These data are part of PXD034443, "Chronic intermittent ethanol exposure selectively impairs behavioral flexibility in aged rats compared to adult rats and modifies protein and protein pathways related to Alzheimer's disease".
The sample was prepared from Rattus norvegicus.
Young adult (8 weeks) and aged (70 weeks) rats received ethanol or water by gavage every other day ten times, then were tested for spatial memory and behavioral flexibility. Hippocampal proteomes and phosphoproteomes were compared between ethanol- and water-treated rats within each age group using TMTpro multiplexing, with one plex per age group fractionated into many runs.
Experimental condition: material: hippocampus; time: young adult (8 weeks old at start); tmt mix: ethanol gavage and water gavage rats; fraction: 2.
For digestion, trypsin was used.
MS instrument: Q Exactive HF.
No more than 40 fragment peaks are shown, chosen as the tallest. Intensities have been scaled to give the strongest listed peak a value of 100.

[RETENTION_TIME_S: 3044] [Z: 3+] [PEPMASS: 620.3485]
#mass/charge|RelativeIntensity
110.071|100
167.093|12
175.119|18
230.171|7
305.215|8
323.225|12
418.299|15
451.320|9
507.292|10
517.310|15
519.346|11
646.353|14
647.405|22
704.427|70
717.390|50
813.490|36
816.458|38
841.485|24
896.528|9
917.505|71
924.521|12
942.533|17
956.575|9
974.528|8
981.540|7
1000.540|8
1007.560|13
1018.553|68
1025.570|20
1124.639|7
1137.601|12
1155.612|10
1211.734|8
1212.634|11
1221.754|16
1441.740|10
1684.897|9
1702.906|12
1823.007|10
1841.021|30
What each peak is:
ion	m/z
y1	175.119
y4	517.310
y5	646.353
y6	717.390
y7	816.458
y8	917.505
y9	1018.553
y10	1155.612
y11	1212.634
y13	1441.740
b1	418.299
b2	519.346
b3	647.405
b4	704.427
b5	841.485
b6	942.533
y9-H2O	1000.540
y10-H2O	1137.601
b6-H2O	924.521
b7-H2O	1025.570
b8-H2O	1124.639
a5	813.490
imm. H	110.071
intact tag	305.215
Best candidate: [+304.2071]-LTQGHTTVAELTQR
Confidence in the match: secure
Modified residues: a TMTpro tag on the N-terminus; Elemental formula: C73[13C]7H136N22[15N]2O26; Calculated monoisotopic mass: 1858.0233 Da; Error: +0.2 ppm; Intensity explained: 78%; Cleavages seen: 11 of 13; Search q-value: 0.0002